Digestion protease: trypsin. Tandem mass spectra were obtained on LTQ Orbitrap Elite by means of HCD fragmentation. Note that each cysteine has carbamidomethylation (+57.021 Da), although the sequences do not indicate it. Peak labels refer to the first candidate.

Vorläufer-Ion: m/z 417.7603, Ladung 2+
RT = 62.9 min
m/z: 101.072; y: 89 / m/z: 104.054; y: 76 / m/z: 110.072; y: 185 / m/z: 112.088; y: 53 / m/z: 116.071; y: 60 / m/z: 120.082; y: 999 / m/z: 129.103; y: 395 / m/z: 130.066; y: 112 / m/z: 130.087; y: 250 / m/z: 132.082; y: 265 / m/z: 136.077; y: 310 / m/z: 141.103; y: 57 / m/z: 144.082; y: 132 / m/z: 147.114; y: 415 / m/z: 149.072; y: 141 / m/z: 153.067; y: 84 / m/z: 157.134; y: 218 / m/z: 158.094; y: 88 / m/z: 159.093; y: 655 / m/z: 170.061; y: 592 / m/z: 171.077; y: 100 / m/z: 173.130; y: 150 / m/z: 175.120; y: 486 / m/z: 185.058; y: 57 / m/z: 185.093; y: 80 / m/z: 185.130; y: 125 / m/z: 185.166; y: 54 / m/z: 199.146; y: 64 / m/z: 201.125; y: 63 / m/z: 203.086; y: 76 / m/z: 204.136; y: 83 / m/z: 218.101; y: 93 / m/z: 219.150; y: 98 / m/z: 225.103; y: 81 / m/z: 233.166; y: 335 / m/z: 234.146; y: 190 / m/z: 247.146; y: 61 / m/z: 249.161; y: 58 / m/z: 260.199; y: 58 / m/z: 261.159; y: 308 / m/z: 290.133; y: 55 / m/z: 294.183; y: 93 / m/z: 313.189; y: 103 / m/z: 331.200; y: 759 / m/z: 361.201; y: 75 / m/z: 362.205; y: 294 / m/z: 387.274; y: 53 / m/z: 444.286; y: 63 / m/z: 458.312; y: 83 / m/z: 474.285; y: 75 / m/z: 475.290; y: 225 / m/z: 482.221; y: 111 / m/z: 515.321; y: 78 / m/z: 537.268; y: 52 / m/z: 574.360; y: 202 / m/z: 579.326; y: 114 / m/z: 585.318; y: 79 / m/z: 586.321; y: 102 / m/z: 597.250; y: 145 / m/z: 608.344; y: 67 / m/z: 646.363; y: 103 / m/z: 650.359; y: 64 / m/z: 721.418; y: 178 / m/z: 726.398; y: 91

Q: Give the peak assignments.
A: y1+ +K 147.114, y2+ +G 204.136, y4+ +TG 362.205, y5+ +L 475.290, y7+ +FV 721.418, b2+ +IF 261.159, b5+ +VLT 574.360, y1-H2O+ 129.103, y1-NH3+ 130.087, a2+ 233.166, imm F 120.082

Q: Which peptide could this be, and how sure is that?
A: IFVLTGGK
Assignment confidence: 99%

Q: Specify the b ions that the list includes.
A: b2 and b5.